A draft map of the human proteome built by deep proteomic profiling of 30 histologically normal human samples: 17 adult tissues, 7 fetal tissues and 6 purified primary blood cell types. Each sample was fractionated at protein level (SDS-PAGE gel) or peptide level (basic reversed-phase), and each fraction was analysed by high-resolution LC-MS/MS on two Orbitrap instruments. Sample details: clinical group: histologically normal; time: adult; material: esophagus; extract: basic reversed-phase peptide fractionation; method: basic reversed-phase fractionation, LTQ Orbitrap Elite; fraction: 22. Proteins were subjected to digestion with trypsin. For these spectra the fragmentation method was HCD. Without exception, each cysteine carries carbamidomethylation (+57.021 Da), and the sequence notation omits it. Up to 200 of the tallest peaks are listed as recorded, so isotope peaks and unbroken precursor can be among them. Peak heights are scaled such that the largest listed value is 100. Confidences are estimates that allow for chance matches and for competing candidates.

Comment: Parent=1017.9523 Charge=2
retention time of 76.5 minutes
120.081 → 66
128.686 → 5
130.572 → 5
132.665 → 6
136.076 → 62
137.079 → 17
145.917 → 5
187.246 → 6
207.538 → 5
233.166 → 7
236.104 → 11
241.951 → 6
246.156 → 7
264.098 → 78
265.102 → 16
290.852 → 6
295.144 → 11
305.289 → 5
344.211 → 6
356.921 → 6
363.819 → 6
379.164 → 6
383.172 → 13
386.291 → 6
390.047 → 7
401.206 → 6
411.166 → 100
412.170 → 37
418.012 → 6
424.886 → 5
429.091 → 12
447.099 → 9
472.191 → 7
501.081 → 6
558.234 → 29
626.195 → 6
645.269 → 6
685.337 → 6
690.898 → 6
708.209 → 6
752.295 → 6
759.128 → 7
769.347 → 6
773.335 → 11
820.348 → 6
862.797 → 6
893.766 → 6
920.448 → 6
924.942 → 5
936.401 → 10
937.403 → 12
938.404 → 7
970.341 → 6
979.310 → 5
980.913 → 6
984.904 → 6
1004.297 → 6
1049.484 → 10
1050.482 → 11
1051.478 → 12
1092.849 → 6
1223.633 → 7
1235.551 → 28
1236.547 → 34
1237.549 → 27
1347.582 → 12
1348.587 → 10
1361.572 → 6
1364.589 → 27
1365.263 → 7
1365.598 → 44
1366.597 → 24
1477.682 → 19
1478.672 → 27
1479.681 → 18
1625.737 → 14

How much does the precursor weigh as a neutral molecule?
2033.890 Da, which is the difference m/z − 1.00728 multiplied by 2.

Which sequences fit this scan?
(carb)-GYFFIEGELYCETHAR [99%]

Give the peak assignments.
246.156: y2; 773.335: y6; 936.401: y7; 1049.484: y8; 1235.551: y10; 1364.589: y11; 1477.682: y12; 264.098: b2; 411.166: b3; 558.234: b4; 236.104: a2; 383.172: a3; 295.144: FF internal; 120.081: imm. F; 136.076: imm. Y; 137.079: imm. Y 13C; 265.102: b2 13C; 412.170: b3 13C; 1050.482: y8 13C; 1051.478: y8 13C2; 1236.547: y10 13C; 1237.549: y10 13C2; 1365.598: y11 13C; 1366.597: y11 13C2

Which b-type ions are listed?
b2, b3 and b4.